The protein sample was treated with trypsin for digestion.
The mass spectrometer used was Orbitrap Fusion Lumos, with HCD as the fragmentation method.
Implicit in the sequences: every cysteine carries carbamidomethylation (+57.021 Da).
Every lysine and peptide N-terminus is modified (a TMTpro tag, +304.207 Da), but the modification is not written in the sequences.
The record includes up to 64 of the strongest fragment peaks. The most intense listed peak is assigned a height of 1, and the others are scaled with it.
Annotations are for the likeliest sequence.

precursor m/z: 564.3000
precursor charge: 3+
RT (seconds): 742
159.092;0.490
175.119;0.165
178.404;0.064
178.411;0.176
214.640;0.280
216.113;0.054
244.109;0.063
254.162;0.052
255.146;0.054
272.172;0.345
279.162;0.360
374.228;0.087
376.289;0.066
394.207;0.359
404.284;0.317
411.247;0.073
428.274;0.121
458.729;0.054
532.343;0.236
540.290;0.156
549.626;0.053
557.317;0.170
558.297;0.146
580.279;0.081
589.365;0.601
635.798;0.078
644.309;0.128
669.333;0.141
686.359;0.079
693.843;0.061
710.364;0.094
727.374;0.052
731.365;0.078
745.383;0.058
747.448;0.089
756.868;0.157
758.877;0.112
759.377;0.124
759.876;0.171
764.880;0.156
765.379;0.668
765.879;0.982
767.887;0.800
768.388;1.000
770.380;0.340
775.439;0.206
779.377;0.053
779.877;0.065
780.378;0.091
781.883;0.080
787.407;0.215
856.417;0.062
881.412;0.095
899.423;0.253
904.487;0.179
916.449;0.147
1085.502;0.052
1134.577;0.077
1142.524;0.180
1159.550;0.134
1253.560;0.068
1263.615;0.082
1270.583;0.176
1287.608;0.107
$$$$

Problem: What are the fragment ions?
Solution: 175.119: y1 +R | 272.172: y2 +P | 428.274: y3 +R | 214.640: y3^2 | 557.317: y4 +E | 279.162: y4^2 | 686.359: y5 +E | 787.407: y6 +T | 394.207: y6^2 | 916.449: y7 +E | 458.729: y7^2 | 1159.550: y9 +GW | 580.279: y9^2 | 1287.608: y10 +Q | 644.309: y10^2 | 404.284: b1 +V | 532.343: b2 +Q | 589.365: b3 +G | 775.439: b4 +W | 904.487: b5 +E | 1134.577: b7 +TE | 1263.615: b8 +E | 710.364: b9^2 +R | 254.162: y2-H2O | 255.146: y2-NH3 | 411.247: y3-NH3 | 540.290: y4-NH3 | 669.333: y5-NH3 | 770.380: y6-NH3 | 899.423: y7-NH3 | 1085.502: y8-NH3 | 1142.524: y9-NH3 | 1270.583: y10-NH3 | 635.798: y10-NH3^2 | 376.289: a1 | 747.448: a4 | 558.297: precursor-H2O^3 | 216.113: int GW-CO | 244.109: int GW | 159.092: imm W

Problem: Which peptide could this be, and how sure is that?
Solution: VQGWETEERPR
Assignment confidence: high, 99%

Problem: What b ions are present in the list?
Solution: b1, b2, b3, b4, b5, b7, b8 and b9.

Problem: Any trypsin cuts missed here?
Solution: No missed sites.

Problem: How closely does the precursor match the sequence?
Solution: The m/z calculates to 564.2993, so the error is +1.3 ppm.

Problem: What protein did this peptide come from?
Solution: Peroxiredoxin-4 (PRDX4, Q13162), residues 35 to 45.